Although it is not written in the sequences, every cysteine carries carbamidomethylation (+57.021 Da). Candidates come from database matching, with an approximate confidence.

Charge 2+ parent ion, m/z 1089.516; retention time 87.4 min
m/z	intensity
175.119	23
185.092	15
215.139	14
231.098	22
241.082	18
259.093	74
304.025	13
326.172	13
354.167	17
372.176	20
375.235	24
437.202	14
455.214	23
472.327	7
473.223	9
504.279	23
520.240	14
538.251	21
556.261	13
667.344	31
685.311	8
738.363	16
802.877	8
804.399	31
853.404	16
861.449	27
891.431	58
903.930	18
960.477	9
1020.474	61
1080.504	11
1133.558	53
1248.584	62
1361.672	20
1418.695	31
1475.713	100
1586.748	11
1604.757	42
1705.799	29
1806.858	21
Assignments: y1 +R (175.12), y3 +SI (375.24), y4 +E (504.28), y5 +Y (667.34), y6 +H (804.40), y7 +S (891.43), y8 +E (1020.47), y9 +I (1133.56), y10 +D (1248.58), y11 +L (1361.67), y12 +G (1418.70), y13 +G (1475.71), y13^2 (738.36), y14 +E (1604.76), y14^2 (802.88), y15 +T (1705.80), y15^2 (853.40), y16 +T (1806.86), y16^2 (903.93), y17^2 +I (960.48), b2 +EE (259.09), b3 +I (372.18), b4 +T (473.22), y14-H2O (1586.75), b2-H2O (241.08), b3-H2O (354.17), b4-H2O (455.21), b5-H2O (556.26), b6-H2O (685.31), a2 (231.10), parent-H2O^2 (1080.50), int. IT (215.14)
Suggested sequence: EEITTEGGLDIESHYESIR - secure
Mods: none | Formula: C92H144N24O37 | Share of listed intensity explained: 88% | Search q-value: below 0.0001 | Protein match: Pyridoxine 5'-phosphate synthase (pdxJ, A0AAI8QHU6) | Location: 96-114 | Species: Helicobacter cinaedi | Precursor neutral mass: 2177.017 Da | Residues whose order the peaks leave open: S17-I18

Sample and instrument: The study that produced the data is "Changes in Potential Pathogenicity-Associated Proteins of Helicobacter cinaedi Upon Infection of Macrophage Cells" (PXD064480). Taxonomy: Helicobacter cinaedi CCUG 18818 = ATCC BAA-847. Experimental condition: strain: ATCC BAA-847. For digestion, trypsin was used. Measurements were performed with Q Exactive HF as the instrument.